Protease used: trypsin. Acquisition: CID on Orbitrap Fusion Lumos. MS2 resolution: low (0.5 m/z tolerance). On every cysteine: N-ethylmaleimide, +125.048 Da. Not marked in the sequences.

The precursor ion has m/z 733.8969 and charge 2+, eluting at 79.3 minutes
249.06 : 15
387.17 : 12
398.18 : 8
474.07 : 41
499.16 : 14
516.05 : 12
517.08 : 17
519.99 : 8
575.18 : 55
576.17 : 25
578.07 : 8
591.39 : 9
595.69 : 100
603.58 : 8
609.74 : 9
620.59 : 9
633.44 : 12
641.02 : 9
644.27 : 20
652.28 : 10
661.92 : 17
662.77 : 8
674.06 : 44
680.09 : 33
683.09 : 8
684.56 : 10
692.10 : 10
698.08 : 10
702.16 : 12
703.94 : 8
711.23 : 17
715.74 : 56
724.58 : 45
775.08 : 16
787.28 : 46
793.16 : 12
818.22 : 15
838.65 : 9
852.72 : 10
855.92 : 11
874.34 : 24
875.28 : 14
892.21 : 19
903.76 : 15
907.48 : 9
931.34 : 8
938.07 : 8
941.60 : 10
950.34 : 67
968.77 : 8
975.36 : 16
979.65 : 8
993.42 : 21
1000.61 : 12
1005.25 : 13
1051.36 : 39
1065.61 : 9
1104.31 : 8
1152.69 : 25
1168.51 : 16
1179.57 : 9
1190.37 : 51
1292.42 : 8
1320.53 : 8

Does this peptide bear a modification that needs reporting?
Negative.

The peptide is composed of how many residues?
Length: 14 residues.

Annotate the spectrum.
y8 = 950.34, y5 = 575.18, y7 = 787.28, precursor-H2O++ = 724.58, y6 = 674.06, y4 = 474.07, y9 = 1051.36, b7 = 680.09, y5 M+1 = 576.17, b10 = 993.42, b9 = 892.21, b6 = 517.08, b10-H2O = 975.36, b8-H2O = 775.08, y3 = 387.17, b8 = 793.16, b13 = 1292.42

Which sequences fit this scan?
GEGATTYLVTSVLR - near certain, 99%